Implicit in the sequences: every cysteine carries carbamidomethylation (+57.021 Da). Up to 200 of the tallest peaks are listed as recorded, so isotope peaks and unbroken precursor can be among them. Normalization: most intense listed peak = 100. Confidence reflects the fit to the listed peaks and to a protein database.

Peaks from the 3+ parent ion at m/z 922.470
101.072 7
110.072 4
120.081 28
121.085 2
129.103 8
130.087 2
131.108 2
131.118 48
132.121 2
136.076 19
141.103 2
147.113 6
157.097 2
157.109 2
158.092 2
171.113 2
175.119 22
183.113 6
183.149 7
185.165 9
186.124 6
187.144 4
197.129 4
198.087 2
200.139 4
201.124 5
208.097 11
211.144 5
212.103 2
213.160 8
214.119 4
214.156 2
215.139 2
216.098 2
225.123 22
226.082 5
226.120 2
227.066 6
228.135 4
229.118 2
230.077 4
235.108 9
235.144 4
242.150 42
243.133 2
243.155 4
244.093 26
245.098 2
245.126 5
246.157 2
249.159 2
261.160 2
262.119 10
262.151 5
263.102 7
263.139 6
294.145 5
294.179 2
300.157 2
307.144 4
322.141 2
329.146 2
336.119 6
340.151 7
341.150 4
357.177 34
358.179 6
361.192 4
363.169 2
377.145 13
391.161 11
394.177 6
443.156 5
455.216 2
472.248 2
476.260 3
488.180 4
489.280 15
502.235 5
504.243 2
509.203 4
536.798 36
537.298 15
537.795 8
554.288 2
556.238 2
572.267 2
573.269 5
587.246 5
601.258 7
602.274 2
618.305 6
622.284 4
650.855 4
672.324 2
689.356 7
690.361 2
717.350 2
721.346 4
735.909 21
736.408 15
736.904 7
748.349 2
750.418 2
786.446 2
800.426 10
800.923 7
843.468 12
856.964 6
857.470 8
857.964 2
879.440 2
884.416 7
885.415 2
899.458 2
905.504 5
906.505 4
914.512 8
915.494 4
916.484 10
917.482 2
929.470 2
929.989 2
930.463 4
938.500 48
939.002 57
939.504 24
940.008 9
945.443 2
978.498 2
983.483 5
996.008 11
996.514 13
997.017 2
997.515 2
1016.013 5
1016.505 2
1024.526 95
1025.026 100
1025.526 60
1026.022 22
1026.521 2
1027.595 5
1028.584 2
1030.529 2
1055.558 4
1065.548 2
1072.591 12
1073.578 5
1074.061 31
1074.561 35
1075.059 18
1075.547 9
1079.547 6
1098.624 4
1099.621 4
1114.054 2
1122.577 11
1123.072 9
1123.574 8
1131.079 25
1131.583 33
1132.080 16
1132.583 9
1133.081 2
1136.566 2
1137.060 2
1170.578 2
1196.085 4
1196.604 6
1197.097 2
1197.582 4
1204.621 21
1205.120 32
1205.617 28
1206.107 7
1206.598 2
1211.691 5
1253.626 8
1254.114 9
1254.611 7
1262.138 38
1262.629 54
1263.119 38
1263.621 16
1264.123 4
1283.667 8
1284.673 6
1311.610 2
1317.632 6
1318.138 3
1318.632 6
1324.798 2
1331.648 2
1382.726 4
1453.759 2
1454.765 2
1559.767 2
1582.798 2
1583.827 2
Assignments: 175.119 (y1) | 262.151 (y2) | 489.280 (y4) | 689.356 (y6) | 916.484 (y8) | 1072.591 (y9) | 536.798 (y9²⁺) | 650.855 (y11²⁺) | 735.909 (y13²⁺) | 800.426 (y14²⁺) | 856.964 (y15²⁺) | 938.500 (y16²⁺) | 996.008 (y17²⁺) | 1024.526 (y18²⁺) | 1131.079 (y20²⁺) | 1204.621 (y21²⁺) | 1262.138 (y22²⁺) | 242.150 (b2) | 357.177 (b3) | 504.243 (b4) | 717.350 (b6) | 1074.061 (b19²⁺) | 157.109 (y1-H2O) | 158.092 (y1-NH3) | 245.126 (y2-NH3) | 472.248 (y4-NH3) | 672.324 (y6-NH3) | 899.458 (y8-NH3) | 1055.558 (y9-NH3) | 1170.578 (y10-NH3) | 1283.667 (y11-NH3) | 1382.726 (y12-NH3) | 1453.759 (y13-NH3) | 1582.798 (y14-NH3) | 929.989 (y16-NH3²⁺) | 1016.013 (y18-NH3²⁺) | 1122.577 (y20-NH3²⁺) | 1196.085 (y21-NH3²⁺) | 1253.626 (y22-NH3²⁺) | 1317.632 (y23-NH3²⁺) | 225.123 (b2-NH3) | 340.151 (b3-NH3) | 601.258 (b5-NH3) | 1559.767 (b14-H2O) | 1065.548 (b19-NH3²⁺) | 214.156 (a2) | 129.103 (internal VG-CO) | 157.097 (internal VG) | 171.113 (internal AV) | 183.113 (internal IS-H2O) | 185.165 (internal VL-CO) | 186.124 (internal NV-CO) | 200.139 (internal NL-CO) | 201.124 (internal IS) | 213.160 (internal VL) | 214.119 (internal NV) | 215.139 (internal IE-CO) | 216.098 (internal QD-CO) | 228.135 (internal NL) | 229.118 (internal LD) | 235.108 (internal DF-CO) | 243.133 (internal IE) | 244.093 (internal QD) | 262.119 (internal FN) | 263.102 (internal DF) | 300.157 (internal EAV) | 336.119 (internal GDY) | 377.145 (internal DFN) | 391.161 (internal QDF) | 101.072 (imm Q) | 120.081 (imm F) | 136.076 (imm Y) | 121.085 (imm F isotope) | 243.155 (b2 isotope) | 245.098 (internal QD isotope) | 358.179 (b3 isotope) | 537.298 (y9²⁺ isotope) | 537.795 (y9²⁺ 2nd isotope) | 690.361 (y6 isotope) | 736.408 (y13²⁺ isotope) | 736.904 (y13²⁺ 2nd isotope) | 800.923 (y14²⁺ isotope) | 857.470 (y15²⁺ isotope) | 857.964 (y15²⁺ 2nd isotope) | 917.482 (y8 isotope) | 939.002 (y16²⁺ isotope) | 939.504 (y16²⁺ 2nd isotope) | 940.008 (y16²⁺ 3rd isotope) | 996.514 (y17²⁺ isotope) | 997.017 (y17²⁺ 2nd isotope) | 997.515 (y17²⁺ 3rd isotope) | 1025.026 (y18²⁺ isotope) | 1025.526 (y18²⁺ 2nd isotope) | 1026.022 (y18²⁺ 3rd isotope) | 1074.561 (b19²⁺ isotope) | 1075.059 (b19²⁺ 2nd isotope) | 1123.072 (y20-NH3²⁺ isotope) | 1123.574 (y20-NH3²⁺ 2nd isotope) | 1131.583 (y20²⁺ isotope) | 1132.080 (y20²⁺ 2nd isotope) | 1132.583 (y20²⁺ 3rd isotope) | 1205.120 (y21²⁺ isotope) | 1205.617 (y21²⁺ 2nd isotope) | 1262.629 (y22²⁺ isotope) | 1284.673 (y11-NH3 isotope) | 1318.138 (y23-NH3²⁺ isotope) | 1318.632 (y23-NH3²⁺ 2nd isotope) | 1454.765 (y13-NH3 isotope)
What it could be:
1) LQDFNVGDYIEAVLDRNLAENISR at M+1 (confidence 90%)
Modified residues: none
Elemental formula: C120H190N34O41
Matched intensity: 76%
From protein: Glycogen phosphorylase, brain form (PYGB, P11216)

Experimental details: Biological source: Homo sapiens. Conditions of this sample: material: peripheral blood mononuclear cells; treatment: inflammatory stimulation; extract: cytoplasmic protein fraction; method: Q Exactive, shotgun LC-MS/MS. Digestion of the proteins employed trypsin. Fragmentation was done with HCD.